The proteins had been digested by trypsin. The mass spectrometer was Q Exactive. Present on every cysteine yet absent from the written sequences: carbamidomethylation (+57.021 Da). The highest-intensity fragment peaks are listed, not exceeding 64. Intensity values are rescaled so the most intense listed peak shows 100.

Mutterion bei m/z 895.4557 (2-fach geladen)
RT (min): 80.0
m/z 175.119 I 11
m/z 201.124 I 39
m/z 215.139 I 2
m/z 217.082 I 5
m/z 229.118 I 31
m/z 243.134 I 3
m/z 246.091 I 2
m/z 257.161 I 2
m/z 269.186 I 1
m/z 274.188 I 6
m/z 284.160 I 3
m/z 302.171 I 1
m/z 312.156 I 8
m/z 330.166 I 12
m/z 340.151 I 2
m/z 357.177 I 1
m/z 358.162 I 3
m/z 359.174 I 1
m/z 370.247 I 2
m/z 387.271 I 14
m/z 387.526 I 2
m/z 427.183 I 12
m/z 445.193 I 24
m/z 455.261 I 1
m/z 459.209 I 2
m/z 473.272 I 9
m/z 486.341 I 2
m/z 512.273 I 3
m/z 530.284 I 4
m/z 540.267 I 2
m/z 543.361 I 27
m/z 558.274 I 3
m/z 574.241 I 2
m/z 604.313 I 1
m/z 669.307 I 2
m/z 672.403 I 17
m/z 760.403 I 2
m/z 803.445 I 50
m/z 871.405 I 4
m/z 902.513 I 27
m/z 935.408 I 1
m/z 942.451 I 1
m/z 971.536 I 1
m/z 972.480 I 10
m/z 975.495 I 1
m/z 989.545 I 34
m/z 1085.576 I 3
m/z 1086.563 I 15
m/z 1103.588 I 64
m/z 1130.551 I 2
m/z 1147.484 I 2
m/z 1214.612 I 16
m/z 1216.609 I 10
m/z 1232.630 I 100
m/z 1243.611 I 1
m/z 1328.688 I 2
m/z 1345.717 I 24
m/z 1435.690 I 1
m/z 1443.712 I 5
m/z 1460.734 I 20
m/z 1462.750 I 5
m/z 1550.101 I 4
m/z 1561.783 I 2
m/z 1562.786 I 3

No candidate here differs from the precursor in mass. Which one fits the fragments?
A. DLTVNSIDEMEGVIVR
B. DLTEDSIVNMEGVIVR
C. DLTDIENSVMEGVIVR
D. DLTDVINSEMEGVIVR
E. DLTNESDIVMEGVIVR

Best fit: C

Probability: 0.99
Peaks accounted for: y1+ = 175.119; a2+ = 201.124; internal LT = 215.139; internal TD = 217.082; b2+ = 229.118; internal IE = 243.134; y2-NH3+ = 257.161; y2+ = 274.188; a3+ = 302.171; b3-H2O+ = 312.156; b3+ = 330.166; internal DIE-H2O = 340.151; internal IEN = 357.177; internal DIE = 358.162; y3-NH3+ = 370.247; y3+ = 387.271; b4-H2O+ = 427.183; b4+ = 445.193; internal TDIE = 459.209; y4+ = 486.341; a5+ = 530.284; b5-H2O+ = 540.267; y5+ = 543.361; b5+ = 558.274; b6-H2O+ = 669.307; y6+ = 672.403; y7+ = 803.445; y8+ = 902.513; y9-H2O+ = 971.536; y9+ = 989.545; y10-H2O+ = 1085.576; y10-NH3+ = 1086.563; y10+ = 1103.588; y11-H2O+ = 1214.612; y11+ = 1232.630; y12-NH3+ = 1328.688; y12+ = 1345.717; y13-NH3+ = 1443.712; y13+ = 1460.734; y14+ = 1561.783; y14+ M+1 = 1562.786